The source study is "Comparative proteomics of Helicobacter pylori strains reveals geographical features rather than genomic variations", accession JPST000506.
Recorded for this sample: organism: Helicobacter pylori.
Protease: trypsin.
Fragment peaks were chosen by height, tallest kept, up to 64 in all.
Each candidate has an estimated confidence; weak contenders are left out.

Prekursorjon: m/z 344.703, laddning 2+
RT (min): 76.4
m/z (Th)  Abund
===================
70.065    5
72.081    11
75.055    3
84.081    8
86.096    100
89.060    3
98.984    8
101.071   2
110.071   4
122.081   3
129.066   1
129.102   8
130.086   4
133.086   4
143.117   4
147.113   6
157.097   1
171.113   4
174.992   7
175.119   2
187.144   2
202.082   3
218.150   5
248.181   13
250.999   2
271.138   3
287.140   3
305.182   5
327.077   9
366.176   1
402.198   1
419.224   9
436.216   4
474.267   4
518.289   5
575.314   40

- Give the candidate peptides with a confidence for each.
  LGVNSAK [high, 99%]

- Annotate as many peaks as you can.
  86.096	Imm-L/I
575.314	y6
72.081	Imm-V
419.224	y4
84.081	Imm-K-NH3
129.102	y1-H2O
147.113	y1
518.289	y5
305.182	y3
218.150	y2
171.113	b2
143.117	a2
130.086	y1-NH3
271.138	internal-GVN
202.082	internal-NS
402.198	y4-NH3
157.097	internal-GV

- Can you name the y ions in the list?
  y1, y2, y3, y4, y5 and y6.